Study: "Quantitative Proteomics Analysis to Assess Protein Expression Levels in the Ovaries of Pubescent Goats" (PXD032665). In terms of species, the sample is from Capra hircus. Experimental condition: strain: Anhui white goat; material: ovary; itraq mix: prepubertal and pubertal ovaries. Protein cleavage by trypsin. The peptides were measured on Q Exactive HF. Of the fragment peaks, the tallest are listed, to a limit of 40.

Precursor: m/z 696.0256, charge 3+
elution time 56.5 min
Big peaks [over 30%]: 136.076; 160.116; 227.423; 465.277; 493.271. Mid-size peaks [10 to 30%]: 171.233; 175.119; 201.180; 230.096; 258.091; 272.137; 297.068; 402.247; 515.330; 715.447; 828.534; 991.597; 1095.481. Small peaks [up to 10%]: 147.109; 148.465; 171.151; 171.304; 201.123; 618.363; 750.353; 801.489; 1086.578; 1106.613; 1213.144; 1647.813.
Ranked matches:
- [+304.2054]-M[+57.0215]PC[+57.0215]TEDYLSLILNR [0.90]
Mods: an iTRAQ 8-plex tag on the N-terminus, carbamidomethylation on M1 and carbamidomethylation on C3
Bond coverage: 9 of 13
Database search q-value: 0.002
Measured neutral mass: 2085.055 Da
Residues whose order the peaks leave open: P2-C3, T4-E5, S9-L10, L12-N13
Peak labels: imm Y 136.076 | y1 175.119 | internal-LS 201.123 | internal-PC[+57.0215]-CO 230.096 | internal-PC[+57.0215] 258.091 | y2-NH3 272.137 | y3 402.247 | a1 465.277 | b1 493.271 | y4 515.330 | y6 715.447 | b3 750.353 | y7 828.534 | y8 991.597 | b6 1095.481 | y9 1106.613